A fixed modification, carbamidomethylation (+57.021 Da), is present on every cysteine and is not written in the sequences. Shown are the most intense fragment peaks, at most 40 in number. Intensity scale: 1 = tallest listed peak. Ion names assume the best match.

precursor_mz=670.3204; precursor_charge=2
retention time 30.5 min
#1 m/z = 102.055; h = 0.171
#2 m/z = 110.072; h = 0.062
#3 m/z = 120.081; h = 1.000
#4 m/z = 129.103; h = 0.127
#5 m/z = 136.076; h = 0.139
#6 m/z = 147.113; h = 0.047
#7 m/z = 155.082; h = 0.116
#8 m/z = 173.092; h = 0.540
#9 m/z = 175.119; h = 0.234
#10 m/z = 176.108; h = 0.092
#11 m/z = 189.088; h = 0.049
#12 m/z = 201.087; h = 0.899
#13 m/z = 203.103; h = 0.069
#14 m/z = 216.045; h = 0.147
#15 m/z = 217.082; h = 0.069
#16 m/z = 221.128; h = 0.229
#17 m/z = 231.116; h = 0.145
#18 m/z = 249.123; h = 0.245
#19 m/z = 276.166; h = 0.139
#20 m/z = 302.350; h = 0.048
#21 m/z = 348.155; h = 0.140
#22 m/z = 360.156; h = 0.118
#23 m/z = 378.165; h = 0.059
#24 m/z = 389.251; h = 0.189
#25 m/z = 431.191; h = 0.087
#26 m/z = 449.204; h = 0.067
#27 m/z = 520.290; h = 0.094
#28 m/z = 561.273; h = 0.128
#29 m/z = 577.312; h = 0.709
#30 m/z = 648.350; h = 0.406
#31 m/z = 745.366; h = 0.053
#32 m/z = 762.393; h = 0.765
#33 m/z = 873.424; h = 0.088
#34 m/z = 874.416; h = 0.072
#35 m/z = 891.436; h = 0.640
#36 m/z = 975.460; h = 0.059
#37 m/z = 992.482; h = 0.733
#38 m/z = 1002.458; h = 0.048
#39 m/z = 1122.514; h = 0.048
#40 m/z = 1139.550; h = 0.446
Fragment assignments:
m/z 120.081: immonium F
m/z 201.087: b(2)
m/z 762.393: y(7)
m/z 992.482: y(9)
m/z 577.312: y(5)
m/z 891.436: y(8)
m/z 173.092: a(2)
m/z 1139.550: y(10)
m/z 648.350: y(6)
m/z 249.123: int(FT)
m/z 175.119: y(1)
m/z 221.128: int(FT-28)
m/z 389.251: y(3)
m/z 102.055: immonium E
m/z 348.155: b(3)
m/z 276.166: y(2)
m/z 561.273: y(10)-18^2
m/z 360.156: int(EFT-18)
m/z 520.290: y(4)
m/z 873.424: y(8)-18
m/z 431.191: b(4)-18
m/z 874.416: y(8)-17
m/z 449.204: b(4)
m/z 975.460: y(9)-17
m/z 378.165: int(EFT)
m/z 745.366: y(7)-17
Proposed sequence: AEFTENAGMLTR [0.99]
Formula: C56H90N16O20S
Calculated monoisotopic mass: 1338.6238 Da
Error: +1.8 ppm
Intensity explained: 87%
Backbone bonds with an ion: 10 of 11
Species: Giardia duodenalis
Neutral mass: 1338.626 Da

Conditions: organism=Giardia duodenalis assemblage B. Protease: trypsin. Note that the data were acquired on Q Exactive HF with HCD fragmentation.